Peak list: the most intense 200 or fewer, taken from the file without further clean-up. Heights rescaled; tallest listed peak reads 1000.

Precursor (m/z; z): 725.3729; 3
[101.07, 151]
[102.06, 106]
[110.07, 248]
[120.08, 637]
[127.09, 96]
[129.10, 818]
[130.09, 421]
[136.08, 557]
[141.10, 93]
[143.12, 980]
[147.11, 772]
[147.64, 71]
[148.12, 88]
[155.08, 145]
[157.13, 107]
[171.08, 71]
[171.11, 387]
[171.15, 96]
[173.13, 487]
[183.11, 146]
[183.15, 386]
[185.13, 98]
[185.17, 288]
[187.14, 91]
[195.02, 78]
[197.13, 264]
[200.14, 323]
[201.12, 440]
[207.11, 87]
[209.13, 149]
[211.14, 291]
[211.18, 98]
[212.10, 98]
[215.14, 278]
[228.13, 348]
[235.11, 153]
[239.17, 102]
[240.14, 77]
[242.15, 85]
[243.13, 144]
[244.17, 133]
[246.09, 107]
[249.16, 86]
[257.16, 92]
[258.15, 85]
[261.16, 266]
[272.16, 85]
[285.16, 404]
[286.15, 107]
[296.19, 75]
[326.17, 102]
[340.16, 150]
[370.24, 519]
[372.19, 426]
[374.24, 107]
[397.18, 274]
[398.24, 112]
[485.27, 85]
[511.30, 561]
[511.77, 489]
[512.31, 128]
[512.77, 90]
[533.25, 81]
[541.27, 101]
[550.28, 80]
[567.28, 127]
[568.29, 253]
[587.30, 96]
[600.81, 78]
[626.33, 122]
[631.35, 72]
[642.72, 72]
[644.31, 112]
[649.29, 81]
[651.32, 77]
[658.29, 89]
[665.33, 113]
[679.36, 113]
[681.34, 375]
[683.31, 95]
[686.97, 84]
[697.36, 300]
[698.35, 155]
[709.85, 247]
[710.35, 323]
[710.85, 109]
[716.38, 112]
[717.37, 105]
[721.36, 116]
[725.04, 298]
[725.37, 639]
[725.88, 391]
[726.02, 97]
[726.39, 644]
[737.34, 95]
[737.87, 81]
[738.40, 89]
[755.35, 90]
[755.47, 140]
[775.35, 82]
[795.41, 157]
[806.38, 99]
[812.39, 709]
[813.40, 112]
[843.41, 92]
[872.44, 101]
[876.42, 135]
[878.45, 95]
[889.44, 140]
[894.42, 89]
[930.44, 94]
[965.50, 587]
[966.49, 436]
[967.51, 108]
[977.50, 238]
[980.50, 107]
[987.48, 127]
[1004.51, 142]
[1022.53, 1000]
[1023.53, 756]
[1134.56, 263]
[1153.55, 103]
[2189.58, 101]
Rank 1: GLGGIGMGLGPGGQPIDAN(deam)HLNK - 99%
Modifications: deamidation on N19; Chemical formula: C93H152N28O30S; Matched intensity: 54%; Cleavages seen: 15 of 22; Protein match: Heterogeneous nuclear ribonucleoprotein M (HNRNPM, P52272); Protein's organism: Homo sapiens; Order not shown by the fragments: G1-L2, G6-L9, P11-G12, G13-Q14, P15-I16
Fragment matches: Q immonium 101.07, H immonium 110.07, GP-CO internal 127.09, y_1-H2O 129.10, y_1-NH3 130.09, a_2 143.12, y_1 147.11, y_1 isotope 148.12, GP internal 155.08, b_2 171.11, PI-CO internal 183.15, a_3 200.14, PI internal 211.14, GPG internal 212.10, b_3 228.13, GMG internal 246.09, a_4 257.16, y_2 261.16, b_4 285.16, PID internal 326.17, PGGQ internal 340.16, a_5 370.24, y_3 374.24, b_5 398.24, y_4 511.30, y_9++ 511.77, y_4 isotope 512.31, y_10-NH3++ 567.28, b_7-H2O 568.29, y_5 626.33, PIDAN(deam)H internal 649.29, y_13++ 681.34, y_6 697.36, y_14++ 709.85, y_14++ isotope 710.35, y_14++ 2nd isotope 710.85, precursor+++ 725.37, b_9-H2O 738.40, b_10-H2O 795.41, y_7 812.39, y_7 isotope 813.40, b_12 967.51, y_9-H2O 1004.51, y_9 1022.53, y_9 isotope 1023.53, b_14-H2O 1134.56

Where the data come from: Origin (species): Homo sapiens. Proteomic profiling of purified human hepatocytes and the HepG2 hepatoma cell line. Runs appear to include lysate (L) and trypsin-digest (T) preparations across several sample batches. Conditions of this sample: method: Q Exactive, LC-MS/MS. Note that fragmentation was by HCD.